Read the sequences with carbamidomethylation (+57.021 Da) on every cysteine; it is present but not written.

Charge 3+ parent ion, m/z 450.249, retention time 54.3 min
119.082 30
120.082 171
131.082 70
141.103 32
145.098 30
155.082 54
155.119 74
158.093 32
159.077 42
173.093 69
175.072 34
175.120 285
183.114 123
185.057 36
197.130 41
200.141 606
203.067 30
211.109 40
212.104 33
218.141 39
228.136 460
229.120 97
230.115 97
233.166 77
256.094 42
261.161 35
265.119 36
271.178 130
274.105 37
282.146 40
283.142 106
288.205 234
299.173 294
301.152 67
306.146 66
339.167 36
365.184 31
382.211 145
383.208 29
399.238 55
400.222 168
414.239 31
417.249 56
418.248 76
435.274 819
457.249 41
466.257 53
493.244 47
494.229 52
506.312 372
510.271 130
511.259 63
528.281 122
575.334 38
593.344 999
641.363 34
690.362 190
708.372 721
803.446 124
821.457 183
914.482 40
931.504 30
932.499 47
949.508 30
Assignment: NLATQLDSAFIR
Probability correct: 99%
Modifications: none
Molecular formula: C59H97N17O19
Matched intensity: 91%
Protein's organism: Homo sapiens
Order not shown by the fragments: N1-L2
Labelled peaks: 175.120 [y1] | 288.205 [y2] | 435.274 [y3] | 218.141 [y3(2+)] | 506.312 [y4] | 593.344 [y5] | 708.372 [y6] | 821.457 [y7] | 949.508 [y8] | 228.136 [b2] | 299.173 [b3] | 400.222 [b4] | 528.281 [b5] | 641.363 [b6] | 158.093 [y1-NH3] | 418.248 [y3-NH3] | 575.334 [y5-H2O] | 690.362 [y6-H2O] | 803.446 [y7-H2O] | 931.504 [y8-H2O] | 466.257 [y8-H2O(2+)] | 211.109 [b2-NH3] | 282.146 [b3-NH3] | 382.211 [b4-H2O] | 510.271 [b5-H2O] | 511.259 [b5-NH3] | 200.141 [a2] | 271.178 [a3] | 131.082 [int SA-CO] | 145.098 [int AT-CO] | 155.082 [int AT-H2O] | 159.077 [int SA] | 173.093 [int AT] | 175.072 [int DS-CO] | 185.057 [int DS-H2O] | 203.067 [int DS] | 212.104 [int TQ-H2O] | 229.120 [int LD] | 230.115 [int TQ] | 233.166 [int FI-CO] | 256.094 [int DSA-H2O] | 261.161 [int FI] | 274.105 [int DSA] | 283.142 [int ATQ-H2O] | 301.152 [int ATQ] | 306.146 [int SAF] | 414.239 [int LATQ] | 120.082 [F immonium]

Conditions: Sample organism: Homo sapiens. Digest: trypsin. Peptides were fragmented with HCD.